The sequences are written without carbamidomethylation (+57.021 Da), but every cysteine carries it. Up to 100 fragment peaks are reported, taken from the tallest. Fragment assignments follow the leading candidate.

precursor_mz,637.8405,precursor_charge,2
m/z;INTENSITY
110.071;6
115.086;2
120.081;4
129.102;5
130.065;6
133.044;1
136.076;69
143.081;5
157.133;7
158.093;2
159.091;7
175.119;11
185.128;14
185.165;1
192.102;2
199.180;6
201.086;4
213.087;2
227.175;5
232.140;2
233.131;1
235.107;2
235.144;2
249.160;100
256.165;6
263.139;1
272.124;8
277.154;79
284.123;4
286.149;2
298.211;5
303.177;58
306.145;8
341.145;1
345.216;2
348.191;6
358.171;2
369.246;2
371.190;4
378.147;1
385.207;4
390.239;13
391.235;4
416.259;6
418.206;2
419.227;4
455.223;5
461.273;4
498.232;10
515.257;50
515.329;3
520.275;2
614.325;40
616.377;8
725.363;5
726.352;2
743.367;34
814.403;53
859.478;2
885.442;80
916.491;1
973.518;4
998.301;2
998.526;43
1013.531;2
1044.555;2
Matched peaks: 249.160 [a2]; 885.442 [y9]; 277.154 [b2]; 136.076 [immonium Y]; 303.177 [y3]; 814.403 [y8]; 515.257 [y5]; 998.526 [y10]; 614.325 [y6]; 743.367 [y7]; 185.128 [int. IA]; 390.239 [b3]; 175.119 [y1]; 498.232 [y5-NH3]; 272.124 [int. AAE]; 157.133 [int. IA-CO]; 199.180 [int. LI-CO]; 256.165 [int. IAA]; 298.211 [int. LIA]; 227.175 [int. LI]; 143.081 [int. AA]; 725.363 [y7-H2O]; 201.086 [int. AE]; 371.190 [int. AAEV]; 461.273 [b4]; 385.207 [int. IAAE]; 284.123 [int. PDA]; 115.086 [int. AA-CO]; 232.140 [y2]; 158.093 [y1-NH3]; 286.149 [y3-NH3]; 213.087 [int. PD]; 418.206 [y4]; 369.246 [int. LIAA]; 341.145 [int. PDAG]
Possible peptides: {"YLIAAEVPDAGR": "99%"}
PTMs: none; Formula: C57H91N15O18; Theoretical neutral mass: 1273.6667 Da; Precursor error: -0.2 ppm; Share of listed intensity explained: 88%; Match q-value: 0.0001; Source protein: beta-N-acetylhexosaminidase (DPMN_001001, A0A9D4MGY9); Residues: 196-207; Protein's organism: Dreissena polymorpha; Observed mass: 1273.666 Da; Order not shown by the fragments: Y1-L2
Probable second peptide in the scan: VYCDQTTAGGGWTVIQR (3+, m/z 637.97): 263.139 [b2]; 416.259 [y3]; 515.329 [y4]; 616.377 [y5]; 859.478 [y7]; 973.518 [y9]; 1044.555 [y10]

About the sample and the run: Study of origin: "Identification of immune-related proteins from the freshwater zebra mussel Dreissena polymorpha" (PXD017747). The sample material stems from Dreissena polymorpha. Protease: trypsin. Mass spectrometer used: Q Exactive HF.